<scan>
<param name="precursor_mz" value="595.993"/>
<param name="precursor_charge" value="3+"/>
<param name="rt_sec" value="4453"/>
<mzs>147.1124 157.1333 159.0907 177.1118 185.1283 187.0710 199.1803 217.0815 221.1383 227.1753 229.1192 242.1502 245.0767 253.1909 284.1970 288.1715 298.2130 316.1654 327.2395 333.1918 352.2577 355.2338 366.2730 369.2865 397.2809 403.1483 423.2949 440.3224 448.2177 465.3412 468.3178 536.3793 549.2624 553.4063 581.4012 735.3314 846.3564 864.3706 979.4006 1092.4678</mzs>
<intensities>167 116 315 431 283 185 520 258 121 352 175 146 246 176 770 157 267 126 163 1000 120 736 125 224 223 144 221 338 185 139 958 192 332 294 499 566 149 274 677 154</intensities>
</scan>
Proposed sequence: ILGILALIDEGETDWK
Certainty: 99%
Close rivals: -
Mods: none
Chemical formula: C82H132N18O26
Monoisotopic mass: 1784.9560 Da
Bond coverage: 11 of 15
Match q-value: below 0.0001
Species: Homo sapiens
Order not shown by the fragments: L5-A6, G11-E12
Fragment assignments: y1 147.1124, y2 333.1918, y3 448.2177, y4 549.2624, y6 735.3314, y7 864.3706, y8 979.4006, b2 227.1753, b3 284.1970, b4 397.2809, b6 581.4012, y2-17 316.1654, y7-18 846.3564, a2 199.1803, a4 369.2865, a6 553.4063, int. LA-28 157.1333, int. LA 185.1283, int. EG 187.0710, int. TD 217.0815, int. ID 229.1192, int. DE 245.0767, int. ILA 298.2130, int. GILA 355.2338, int. GETD 403.1483, immonium W 159.0907

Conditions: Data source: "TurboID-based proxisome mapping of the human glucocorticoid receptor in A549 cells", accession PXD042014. Sample origin: Homo sapiens. Conditions of this sample: strain: A549; material: cells; extract: streptavidin pull-down of biotinylated proteins. Enzyme: trypsin. How were the spectra acquired? On Q Exactive HF, using HCD.